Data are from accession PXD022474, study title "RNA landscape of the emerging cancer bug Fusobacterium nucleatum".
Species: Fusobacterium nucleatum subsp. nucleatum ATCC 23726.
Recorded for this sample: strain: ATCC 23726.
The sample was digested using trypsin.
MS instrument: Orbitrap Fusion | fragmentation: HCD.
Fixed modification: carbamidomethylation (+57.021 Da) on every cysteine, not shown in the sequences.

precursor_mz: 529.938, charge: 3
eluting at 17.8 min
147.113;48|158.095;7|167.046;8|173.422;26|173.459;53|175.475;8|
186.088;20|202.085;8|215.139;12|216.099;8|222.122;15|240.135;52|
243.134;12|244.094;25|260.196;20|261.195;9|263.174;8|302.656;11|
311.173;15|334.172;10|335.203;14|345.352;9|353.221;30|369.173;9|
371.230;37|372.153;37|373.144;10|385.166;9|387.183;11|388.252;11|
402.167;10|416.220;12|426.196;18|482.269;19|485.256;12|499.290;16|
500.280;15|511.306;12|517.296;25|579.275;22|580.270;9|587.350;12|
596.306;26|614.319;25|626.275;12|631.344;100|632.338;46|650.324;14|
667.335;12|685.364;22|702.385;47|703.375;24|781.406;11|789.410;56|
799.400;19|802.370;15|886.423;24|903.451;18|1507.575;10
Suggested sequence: EKIENANSANEQIK [high]
Modifications: none
Calculated mass: 1586.7900 Da
Intensity explained: 62%
Cleavages seen: 11 of 13
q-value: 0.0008
From protein: Oligoendopeptidase, M3 family (HMPREF0397_0887, D5RCF2)
Protein positions: 25-38
Protein's organism: Fusobacterium nucleatum
Ions assigned: y1 147.11, int. NA 186.09, int. NS 202.09, int. IE-CO 215.14, int. EN-CO 216.10, b2-H2O 240.14, int. IE 243.13, int. EN 244.09, y2 260.20, b6-H2O++ 334.17, b3-H2O 353.22, b3 371.23, int. NEQ 372.15, y3 388.25, b4-H2O 482.27, y4-H2O 499.29, b4 500.28, y4 517.30, b5-H2O 596.31, b5 614.32, y5 631.34, b6-H2O 667.34, b6 685.36, y6 702.39, y7 789.41, b7 799.40, b8 886.42, y8 903.45